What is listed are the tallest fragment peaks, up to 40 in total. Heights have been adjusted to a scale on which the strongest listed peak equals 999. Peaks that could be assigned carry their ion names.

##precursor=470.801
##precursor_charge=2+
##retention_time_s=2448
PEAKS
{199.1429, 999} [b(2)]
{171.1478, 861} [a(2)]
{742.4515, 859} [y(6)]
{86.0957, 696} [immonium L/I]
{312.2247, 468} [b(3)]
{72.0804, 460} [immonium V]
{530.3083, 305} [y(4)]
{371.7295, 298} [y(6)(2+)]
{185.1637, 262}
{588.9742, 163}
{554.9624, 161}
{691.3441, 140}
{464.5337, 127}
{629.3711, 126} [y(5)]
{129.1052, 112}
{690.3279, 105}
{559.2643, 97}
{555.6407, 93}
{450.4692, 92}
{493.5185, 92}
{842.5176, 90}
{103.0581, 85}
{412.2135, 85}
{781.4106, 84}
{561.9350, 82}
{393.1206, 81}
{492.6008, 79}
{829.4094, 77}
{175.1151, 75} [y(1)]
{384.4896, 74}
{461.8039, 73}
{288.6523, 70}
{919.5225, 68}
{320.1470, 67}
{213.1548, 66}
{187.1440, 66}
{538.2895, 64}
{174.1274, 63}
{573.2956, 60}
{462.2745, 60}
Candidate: VVLVQNIR
How sure: 90%
Elemental formula: C42H77N13O11 | Monoisotopic mass: 939.5866 Da | Share of listed intensity explained: 64% | Backbone bonds with an ion: 4 of 7 | Protein match: EF-hand domain-containing protein (L484_024582, W9S6W9) | Location: 189-196 | Measured neutral mass: 939.587 Da

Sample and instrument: Organism(s): Morus alba. Recorded for this sample: material: suspension culture cells; extract: total protein, phenol extraction, tryptic digest; time: 72 h. The peptides come from proteins digested with trypsin. The fragmentation method was CID, and the measurements were made on 6550 iFunnel Q-TOF LC/MS.